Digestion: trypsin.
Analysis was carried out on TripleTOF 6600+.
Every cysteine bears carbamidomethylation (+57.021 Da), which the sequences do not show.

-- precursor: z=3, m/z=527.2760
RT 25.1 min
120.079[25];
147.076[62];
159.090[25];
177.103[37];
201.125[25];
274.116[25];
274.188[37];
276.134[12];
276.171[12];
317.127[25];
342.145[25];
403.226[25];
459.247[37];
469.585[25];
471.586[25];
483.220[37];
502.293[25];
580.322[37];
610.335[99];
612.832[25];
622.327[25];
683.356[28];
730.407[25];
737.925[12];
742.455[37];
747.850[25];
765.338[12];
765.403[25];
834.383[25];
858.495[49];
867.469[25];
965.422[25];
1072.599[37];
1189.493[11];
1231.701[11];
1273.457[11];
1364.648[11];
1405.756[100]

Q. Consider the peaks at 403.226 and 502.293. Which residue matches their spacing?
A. A difference of 99.067 is observed; it matches valine (V), residue mass 99.068.

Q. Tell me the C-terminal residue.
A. The residue is arginine (R).

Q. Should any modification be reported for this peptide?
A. No, none.

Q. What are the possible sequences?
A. SSWFVDKDLVEVR
Confidence: confident

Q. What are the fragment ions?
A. imm F at 120.079, a2+ at 147.076, imm W at 159.090, internal SW at 274.116, y2+ at 274.188, y3+ at 403.226, b8++ at 483.220, y4+ at 502.293, y10++ at 610.335, y6+ at 730.407, y7+ at 858.495, b8+ at 965.422, y9+ at 1072.599, y11+ at 1405.756

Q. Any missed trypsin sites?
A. Uncut after K7; total 1.